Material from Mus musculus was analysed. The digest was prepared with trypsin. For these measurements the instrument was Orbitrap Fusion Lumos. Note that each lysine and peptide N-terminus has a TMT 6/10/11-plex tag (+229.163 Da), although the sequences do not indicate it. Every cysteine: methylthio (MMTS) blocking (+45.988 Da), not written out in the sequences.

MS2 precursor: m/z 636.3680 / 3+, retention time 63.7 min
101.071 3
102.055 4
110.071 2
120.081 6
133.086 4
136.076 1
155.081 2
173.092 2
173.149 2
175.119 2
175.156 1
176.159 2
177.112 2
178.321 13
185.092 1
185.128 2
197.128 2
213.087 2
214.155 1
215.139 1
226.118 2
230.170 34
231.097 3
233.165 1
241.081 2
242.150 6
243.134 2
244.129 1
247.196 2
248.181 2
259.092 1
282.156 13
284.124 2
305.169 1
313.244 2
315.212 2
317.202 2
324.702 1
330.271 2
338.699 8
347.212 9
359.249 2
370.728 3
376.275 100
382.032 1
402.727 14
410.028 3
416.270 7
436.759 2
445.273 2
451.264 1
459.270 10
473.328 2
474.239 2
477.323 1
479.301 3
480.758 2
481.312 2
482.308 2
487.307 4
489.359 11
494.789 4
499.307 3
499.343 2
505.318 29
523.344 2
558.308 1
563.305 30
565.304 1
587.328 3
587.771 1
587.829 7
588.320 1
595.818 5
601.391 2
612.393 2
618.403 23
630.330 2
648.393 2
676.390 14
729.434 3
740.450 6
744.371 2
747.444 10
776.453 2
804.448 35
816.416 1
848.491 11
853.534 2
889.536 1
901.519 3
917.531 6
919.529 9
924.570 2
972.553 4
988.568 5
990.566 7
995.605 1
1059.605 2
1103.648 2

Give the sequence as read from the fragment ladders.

The neutral mass calculated from the precursor m/z 636.3680 and charge 3+ is 1906.082 Da.

Take water plus a proton (19.018) as the start and read the y series from the C-terminus:
y1 376.275: +357.257 = K(+229.16)
y2 505.318: +129.043 = E
y3 618.403: +113.085 = L/I
y4 747.444: +129.041 = E
y5 848.491: +101.047 = T
y6 919.529: +71.038 = A
y7 990.566: +71.037 = A
y8 1103.648: +113.082 = L/I
The gap from the last y ion to the whole peptide (MH+) is 803.44, which corresponds to a gap, left open

Series: b; read from: N-terminus; start: a proton (1.007):
b1 317.202: +316.195 = S with the terminal +229.16
b2 416.270: +99.068 = V
b3 563.305: +147.035 = M(+15.99)
b4 676.390: +113.085 = L/I
b5 804.448: +128.058 = Q
b6 917.531: +113.083 = L/I
b7 988.568: +71.037 = A
b8 1059.605: +71.037 = A

matched_peptide = SVM[Oxidation]LQIAATELEK; calculated_mass = 1906.085 Da. Caveat: nothing in these steps tells L from I.

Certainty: secure
Fragment matches:
y1: 376.275
y2: 505.318
y3: 618.403
y4: 747.444
y5: 848.491
y6: 919.529
y7: 990.566
y8: 1103.648
b1: 317.202
b2: 416.270
b3: 563.305
b4: 676.390
b5: 804.448
b6: 917.531
b7: 988.568
b8: 1059.605
y1-NH3: 359.249
y2-H2O: 487.307
y4-H2O: 729.434
y6-H2O: 901.519
y6-H2O^2: 451.264
y7-H2O: 972.553
b3-CH4SO: 499.307
b4-CH4SO: 612.393
b5-CH4SO: 740.450
b6-CH4SO: 853.534
b7-CH4SO: 924.570
b8-CH4SO: 995.605
a4: 648.393
a5: 776.453
a6: 889.536
internal AT-H2O: 155.081
internal AT: 173.092
internal IA: 185.128
internal TE-H2O: 213.087
internal LQ-CO: 214.155
internal EL-CO: 215.139
internal AAT-H2O: 226.118
internal TE: 231.097
internal LQ: 242.150
internal EL: 243.134
internal AAT: 244.129
imm(Q): 101.071
imm(E): 102.055
whole tag: 230.170